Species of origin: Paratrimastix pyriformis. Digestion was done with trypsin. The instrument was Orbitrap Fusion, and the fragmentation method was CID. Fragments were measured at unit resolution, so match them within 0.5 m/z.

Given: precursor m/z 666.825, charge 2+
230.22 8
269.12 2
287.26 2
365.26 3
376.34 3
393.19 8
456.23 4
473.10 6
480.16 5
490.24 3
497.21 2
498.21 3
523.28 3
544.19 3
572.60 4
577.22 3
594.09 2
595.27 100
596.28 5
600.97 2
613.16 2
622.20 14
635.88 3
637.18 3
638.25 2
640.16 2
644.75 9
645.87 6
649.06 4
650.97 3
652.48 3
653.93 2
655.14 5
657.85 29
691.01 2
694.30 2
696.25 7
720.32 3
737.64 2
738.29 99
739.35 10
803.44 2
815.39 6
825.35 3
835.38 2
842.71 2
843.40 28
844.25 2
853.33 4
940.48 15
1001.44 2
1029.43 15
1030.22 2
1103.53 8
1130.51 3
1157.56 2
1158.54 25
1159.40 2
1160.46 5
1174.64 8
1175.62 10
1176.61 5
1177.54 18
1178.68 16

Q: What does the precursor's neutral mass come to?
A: Using (m/z − 1.00728) × 2, the mass is 1331.635 Da.

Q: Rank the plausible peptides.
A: (+229.16)-YSDTFWER (confidence 99%)

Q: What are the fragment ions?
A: 490.24 (y3); 637.18 (y4); 738.29 (y5); 853.33 (y6); 940.48 (y7); 393.19 (b1); 480.16 (b2); 595.27 (b3); 696.25 (b4); 843.40 (b5); 1029.43 (b6); 1158.54 (b7); 473.10 (y3-NH3); 720.32 (y5-H2O); 835.38 (y6-H2O); 577.22 (b3-H2O); 825.35 (b5-H2O); 365.26 (a1); 815.39 (a5); 1001.44 (a6); 1130.51 (a7); 657.85 (prec-H2O++); 596.28 (b3 isotope); 739.35 (y5 isotope); 844.25 (b5 isotope); 1159.40 (b7 isotope)